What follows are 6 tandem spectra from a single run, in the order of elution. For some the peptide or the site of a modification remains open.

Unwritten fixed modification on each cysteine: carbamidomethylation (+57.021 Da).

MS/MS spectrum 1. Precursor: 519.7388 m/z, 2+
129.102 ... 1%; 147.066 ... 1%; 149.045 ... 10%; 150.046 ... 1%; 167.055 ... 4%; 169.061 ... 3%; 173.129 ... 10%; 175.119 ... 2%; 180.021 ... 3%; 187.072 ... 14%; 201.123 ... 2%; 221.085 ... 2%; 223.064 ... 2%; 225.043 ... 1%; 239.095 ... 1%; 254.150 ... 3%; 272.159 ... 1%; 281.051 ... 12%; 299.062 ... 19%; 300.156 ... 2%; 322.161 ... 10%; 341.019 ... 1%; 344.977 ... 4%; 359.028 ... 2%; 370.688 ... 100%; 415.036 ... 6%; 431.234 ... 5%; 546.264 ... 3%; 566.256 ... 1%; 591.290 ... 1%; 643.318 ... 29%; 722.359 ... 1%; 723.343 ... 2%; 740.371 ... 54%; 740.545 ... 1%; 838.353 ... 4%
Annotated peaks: 591.290 y5, 838.353 y7 +SC, 201.123 b2 +SI, 129.102 y1-18, 173.129 a2
Top hit: SISCCVANK
Confidence: 0.30
Also possible: something unlisted (0.70)

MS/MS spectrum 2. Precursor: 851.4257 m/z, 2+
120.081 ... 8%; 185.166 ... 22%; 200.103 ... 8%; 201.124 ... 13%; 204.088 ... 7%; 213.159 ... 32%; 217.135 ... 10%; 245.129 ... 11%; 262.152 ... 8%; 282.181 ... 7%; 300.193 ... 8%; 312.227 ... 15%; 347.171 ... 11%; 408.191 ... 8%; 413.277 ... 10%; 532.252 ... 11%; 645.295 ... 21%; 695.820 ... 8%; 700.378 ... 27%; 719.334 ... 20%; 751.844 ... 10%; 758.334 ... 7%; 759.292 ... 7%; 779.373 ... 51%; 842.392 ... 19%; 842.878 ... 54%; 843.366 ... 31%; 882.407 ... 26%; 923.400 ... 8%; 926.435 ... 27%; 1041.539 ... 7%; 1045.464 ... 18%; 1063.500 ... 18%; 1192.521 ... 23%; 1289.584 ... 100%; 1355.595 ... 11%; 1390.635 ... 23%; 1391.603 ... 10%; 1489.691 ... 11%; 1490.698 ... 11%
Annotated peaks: 719.334 y7, 882.407 y8 +Y, 1045.464 y9 +Y, 1192.521 y10 +F, 1289.584 y11 +P, 645.295 y11^2+, 1390.635 y12 +T, 695.820 y12^2+, 1489.691 y13 +V, 213.159 b2 +LV, 312.227 b3 +V, 413.277 b4 +T, 185.166 a2, 201.124 internal-VT, 217.135 internal-PF-28, 245.129 internal-PF, 282.181 internal-VVT-18, 300.193 internal-VVT, 408.191 internal-PFY, 120.081 F immonium, 1490.698 y13 M+1
Top hit: LVVTPFYYGTEAEGR
Confidence: 0.99
Formula: C79H116N18O24
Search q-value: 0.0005
Taxon: Aspergillus oryzae
Order taken from the database: L1-V2, G9-R15

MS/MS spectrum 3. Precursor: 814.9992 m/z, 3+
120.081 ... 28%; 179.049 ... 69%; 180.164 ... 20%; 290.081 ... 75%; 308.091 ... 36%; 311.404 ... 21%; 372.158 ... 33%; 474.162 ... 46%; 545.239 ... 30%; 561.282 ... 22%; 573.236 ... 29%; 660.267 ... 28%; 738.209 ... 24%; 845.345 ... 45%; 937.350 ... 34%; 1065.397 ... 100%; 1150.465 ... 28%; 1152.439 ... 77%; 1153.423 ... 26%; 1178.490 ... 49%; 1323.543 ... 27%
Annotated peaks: 179.049 y1 +C, 308.091 y2 +E, 1152.439 y10, 937.350 b8, 1065.397 b10 +AG, 1178.490 b11 +L, 290.081 y2-18, 573.236 internal-PCTDV, 660.267 internal-PCTDVS, 120.081 F immonium
Top hit: QAAEDCFDAGLLPCTDVSGQEC
Confidence: 0.90
Formula: C98H151N27O40S3
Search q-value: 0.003
Taxon: Aspergillus oryzae
Order taken from the database: Q1-D8, A9-G10, P13-Q20

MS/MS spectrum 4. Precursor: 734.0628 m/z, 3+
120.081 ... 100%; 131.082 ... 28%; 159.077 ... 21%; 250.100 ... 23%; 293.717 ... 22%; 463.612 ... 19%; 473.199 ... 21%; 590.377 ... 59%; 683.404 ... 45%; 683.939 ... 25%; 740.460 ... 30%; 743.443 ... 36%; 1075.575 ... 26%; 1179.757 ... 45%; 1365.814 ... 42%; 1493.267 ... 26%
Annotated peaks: 743.443 y6, 1179.757 y10, 590.377 y10^2+, 1365.814 y12 +GE, 683.404 y12^2+, 159.077 b2 +SA, 131.082 a2, 120.081 F immonium
Top hit: SAFGNNMIGEPLLITRPEIK
Confidence: 0.60
Also possible: something unlisted (0.40)

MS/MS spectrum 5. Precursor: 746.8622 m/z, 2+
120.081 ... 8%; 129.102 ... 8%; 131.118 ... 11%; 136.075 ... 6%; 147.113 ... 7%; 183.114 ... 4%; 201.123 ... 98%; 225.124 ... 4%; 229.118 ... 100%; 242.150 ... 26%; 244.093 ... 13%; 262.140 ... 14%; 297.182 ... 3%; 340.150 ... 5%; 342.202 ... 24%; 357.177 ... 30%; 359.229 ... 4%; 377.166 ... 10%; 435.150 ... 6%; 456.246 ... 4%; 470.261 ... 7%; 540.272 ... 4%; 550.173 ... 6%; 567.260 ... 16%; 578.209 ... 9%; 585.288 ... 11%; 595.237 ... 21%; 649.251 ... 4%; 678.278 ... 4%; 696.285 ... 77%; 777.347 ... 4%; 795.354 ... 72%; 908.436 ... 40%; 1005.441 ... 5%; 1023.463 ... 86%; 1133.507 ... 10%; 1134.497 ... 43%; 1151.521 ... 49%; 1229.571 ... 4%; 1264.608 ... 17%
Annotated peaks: 147.113 y1 +K, 262.140 y2 +D, 377.166 y3 +D, 595.237 y4 +W(+31.99), 696.285 y5 +T, 795.354 y6 +V, 908.436 y7 +I, 1023.463 y8 +D, 1151.521 y9 +Q, 1264.608 y10 +L, 229.118 b2 +DL, 342.202 b3 +L, 470.261 b4 +Q, 585.288 b5 +D, 129.102 y1-18, 578.209 y4-17, 678.278 y5-18, 777.347 y6-18, 1133.507 y9-18, 1134.497 y9-17, 567.260 y9-18^2+, 201.123 a2, 242.150 internal-LQ, 244.093 internal-QD, 357.177 internal-LQD, 435.150 internal-TW(+31.99)D, 456.246 internal-QDIV
Top hit: DLLQDIVTW(+31.99)DDK
Confidence: 0.90
Formula: C65H101N15O25
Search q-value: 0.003
Taxon: Aspergillus oryzae
Order taken from the database: D1-L2

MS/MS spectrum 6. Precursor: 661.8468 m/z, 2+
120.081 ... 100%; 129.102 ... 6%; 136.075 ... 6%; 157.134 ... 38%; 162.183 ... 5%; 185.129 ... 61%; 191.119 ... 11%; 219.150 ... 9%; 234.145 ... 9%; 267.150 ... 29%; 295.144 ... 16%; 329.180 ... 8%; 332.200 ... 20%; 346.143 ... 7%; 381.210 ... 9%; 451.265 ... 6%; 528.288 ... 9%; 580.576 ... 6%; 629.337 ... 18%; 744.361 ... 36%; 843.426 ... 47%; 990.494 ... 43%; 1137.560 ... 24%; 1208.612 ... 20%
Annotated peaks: 234.145 y2 +SK, 381.210 y3 +F, 528.288 y4 +F, 629.337 y5 +T, 744.361 y6 +D, 843.426 y7 +V, 990.494 y8 +F, 1137.560 y9 +F, 1208.612 y10 +A, 185.129 b2 +IA, 332.200 b3 +F, 129.102 y1-18, 157.134 a2, 267.150 internal-FF-28, 295.144 internal-FF, 120.081 F immonium
Top hit: IAFFVDTFFSK via the M+1 peak
Confidence: 0.99
Formula: C67H92N12O16
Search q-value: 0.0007
Taxon: Aspergillus oryzae
Order taken from the database: S10-K11

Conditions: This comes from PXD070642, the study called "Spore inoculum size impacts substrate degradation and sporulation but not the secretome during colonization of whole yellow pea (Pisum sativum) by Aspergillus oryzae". The study's record names Lathyrus oleraceus and Aspergillus oryzae RIB40. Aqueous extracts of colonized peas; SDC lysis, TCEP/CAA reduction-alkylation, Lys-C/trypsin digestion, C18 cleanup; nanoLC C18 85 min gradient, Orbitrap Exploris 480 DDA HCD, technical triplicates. Recorded for this sample: material: aqueous extract of colonized pea; time: 7 days; medium: whole yellow pea (solid-state fermentation). The protease here was trypsin. Note that the instrument was Orbitrap Exploris 480.